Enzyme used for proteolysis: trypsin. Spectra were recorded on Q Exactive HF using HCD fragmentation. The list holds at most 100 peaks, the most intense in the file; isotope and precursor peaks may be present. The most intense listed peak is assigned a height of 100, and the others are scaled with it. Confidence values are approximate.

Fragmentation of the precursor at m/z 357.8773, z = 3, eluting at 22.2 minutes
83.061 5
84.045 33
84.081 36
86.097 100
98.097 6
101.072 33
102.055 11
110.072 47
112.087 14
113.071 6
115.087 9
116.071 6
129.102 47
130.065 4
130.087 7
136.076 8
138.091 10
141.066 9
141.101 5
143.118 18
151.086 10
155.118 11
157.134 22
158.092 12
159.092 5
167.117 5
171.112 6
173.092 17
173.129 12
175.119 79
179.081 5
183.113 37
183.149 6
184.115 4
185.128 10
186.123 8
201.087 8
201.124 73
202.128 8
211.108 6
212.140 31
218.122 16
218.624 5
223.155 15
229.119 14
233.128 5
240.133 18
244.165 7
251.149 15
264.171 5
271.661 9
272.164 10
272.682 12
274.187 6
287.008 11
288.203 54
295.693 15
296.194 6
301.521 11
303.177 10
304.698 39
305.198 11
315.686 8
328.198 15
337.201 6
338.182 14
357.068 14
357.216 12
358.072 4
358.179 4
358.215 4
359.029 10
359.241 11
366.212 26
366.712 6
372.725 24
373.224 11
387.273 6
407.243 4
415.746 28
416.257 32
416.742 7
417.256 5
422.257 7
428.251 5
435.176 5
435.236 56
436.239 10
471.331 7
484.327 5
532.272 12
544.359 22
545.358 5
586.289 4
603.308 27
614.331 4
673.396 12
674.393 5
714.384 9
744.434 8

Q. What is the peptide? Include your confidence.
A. EVVAEKLQR [0.99]

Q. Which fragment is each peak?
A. imm(L/I) = 86.097, y1 = 175.119, a2 = 201.124, imm(K-NH3) = 84.081, imm(Q) = 101.072, imm(E-H2O) = 84.045, y3 = 416.257, y6^2 = 372.725, y4 = 544.359, y5-H2O^2 = 328.198, imm(R-NH3) = 112.087, b2 = 229.119, y1-NH3 = 158.092, y4^2 = 272.682, y5 = 673.396, a1 = 102.055, y6^2 iso1 = 373.224, y2 = 303.177, a2 iso1 = 202.128, y6 = 744.434, y7^2 = 422.257, b2-H2O = 211.108, y5^2 = 337.201, internal-VAEK = 428.251, y4-NH3^2 = 264.171, y4 iso1 = 545.358